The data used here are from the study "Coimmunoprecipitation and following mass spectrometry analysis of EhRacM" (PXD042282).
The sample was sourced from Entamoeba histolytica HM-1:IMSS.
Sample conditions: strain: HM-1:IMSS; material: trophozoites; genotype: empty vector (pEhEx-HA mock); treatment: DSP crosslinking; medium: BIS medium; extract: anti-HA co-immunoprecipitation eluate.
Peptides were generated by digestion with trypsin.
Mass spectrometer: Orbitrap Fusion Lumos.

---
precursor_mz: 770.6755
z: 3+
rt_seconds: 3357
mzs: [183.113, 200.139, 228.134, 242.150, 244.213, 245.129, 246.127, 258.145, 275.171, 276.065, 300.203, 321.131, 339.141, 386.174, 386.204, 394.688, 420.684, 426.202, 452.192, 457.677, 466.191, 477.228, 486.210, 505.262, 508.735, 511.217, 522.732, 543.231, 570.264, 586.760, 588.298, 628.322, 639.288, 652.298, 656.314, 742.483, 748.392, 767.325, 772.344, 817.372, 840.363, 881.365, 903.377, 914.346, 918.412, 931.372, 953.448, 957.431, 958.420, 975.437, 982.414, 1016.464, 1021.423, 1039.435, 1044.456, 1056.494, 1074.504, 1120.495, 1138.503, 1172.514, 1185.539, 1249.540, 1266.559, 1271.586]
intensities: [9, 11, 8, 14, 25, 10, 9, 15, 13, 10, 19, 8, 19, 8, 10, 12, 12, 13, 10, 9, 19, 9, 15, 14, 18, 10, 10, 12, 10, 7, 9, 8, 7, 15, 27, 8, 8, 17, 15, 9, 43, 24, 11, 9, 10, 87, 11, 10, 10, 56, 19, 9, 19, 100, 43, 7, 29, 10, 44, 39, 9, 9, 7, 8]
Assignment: NSHFGIDC(cam)LQVGTNDM(ox)TEQK
Conf.: confident
Modified residues: carbamidomethylation on C8 and oxidation on M16
Molecular formula: C94H148N28O36S2
Monoisotopic mass: 2309.0052 Da
From protein: T-complex protein 1 subunit epsilon (EHI_155450, C4LW96)
Location: 481-500
Taxon: Entamoeba histolytica
Measured neutral mass: 2309.005 Da
Residues whose order the peaks leave open: N1-H3, T17-E18, Q19-K20
Fragment annotation: 200.139 int. QV-CO; 228.134 int. QV; 242.150 int. LQ; 258.145 y2-NH3; 275.171 y2; 276.065 int. DC(cam); 321.131 b3-H2O; 339.141 b3; 386.174 b7^2+; 386.204 y3-H2O; 457.677 b8-NH3^2+; 466.191 b8^2+; 486.210 b4; 505.262 y4; 511.217 y9-H2O^2+; 522.732 b9^2+; 543.231 b5; 586.760 b10^2+; 588.298 y5-CH4SO; 628.322 a6; 639.288 b6-NH3; 652.298 y5; 656.314 b6; 767.325 y6; 772.344 b14^2+; 817.372 y7-CH4SO; 881.365 y7; 903.377 b16^2+; 914.346 b8-NH3; 918.412 y8-CH4SO; 931.372 b8; 975.437 y9-CH4SO; 982.414 y8; 1016.464 a9; 1021.423 y9-H2O; 1039.435 y9; 1044.456 b9; 1074.504 y10-CH4SO; 1120.495 y10-H2O; 1138.503 y10; 1172.514 b10; 1249.540 y11-NH3; 1266.559 y11; 1271.586 b11